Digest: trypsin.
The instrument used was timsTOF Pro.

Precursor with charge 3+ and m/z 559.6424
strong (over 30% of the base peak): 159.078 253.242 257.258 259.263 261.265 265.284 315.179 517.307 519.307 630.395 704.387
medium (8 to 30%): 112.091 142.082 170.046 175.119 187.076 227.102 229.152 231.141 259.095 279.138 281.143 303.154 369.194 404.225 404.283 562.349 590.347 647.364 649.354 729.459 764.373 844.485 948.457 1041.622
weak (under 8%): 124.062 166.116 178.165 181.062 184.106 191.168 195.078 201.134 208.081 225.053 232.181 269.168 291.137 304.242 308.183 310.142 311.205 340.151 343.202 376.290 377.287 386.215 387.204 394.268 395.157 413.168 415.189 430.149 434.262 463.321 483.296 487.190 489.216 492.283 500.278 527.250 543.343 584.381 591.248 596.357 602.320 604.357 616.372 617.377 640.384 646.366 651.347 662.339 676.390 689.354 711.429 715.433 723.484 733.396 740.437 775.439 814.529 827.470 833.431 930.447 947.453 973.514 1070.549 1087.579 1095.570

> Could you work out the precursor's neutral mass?
Mass (neutral) 1675.905 Da, computed as (m/z − 1.00728) × 3.

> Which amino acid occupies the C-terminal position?
Residue: arginine (R).

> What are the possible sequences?
* (tmtpro)-VDAGGEDVILQTR	0.99

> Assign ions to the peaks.
- 175.12: y_1
- 376.29: a_1
- 386.22: y_3-H2O
- 387.20: y_3-NH3
- 404.23: y_3
- 404.28: b_1
- 500.28: y_4-NH3
- 517.31: y_4
- 519.31: b_2
- 562.35: a_3
- 590.35: b_3
- 630.40: y_5
- 647.36: b_4
- 676.39: a_5
- 704.39: b_5
- 729.46: y_6
- 827.47: y_7-NH3
- 833.43: b_6
- 844.49: y_7
- 930.45: b_7-H2O
- 948.46: b_7
- 973.51: y_8
- 1070.55: y_10-NH3
- 1087.58: y_10

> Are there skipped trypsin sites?
Zero missed sites.

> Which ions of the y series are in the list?
y1, y3, y4, y5, y6, y7, y8 and y10.

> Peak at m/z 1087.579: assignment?
The signal at m/z 1087.579 is annotated y_10: the last 10 residues (GGEDVILQTR), charge 1+.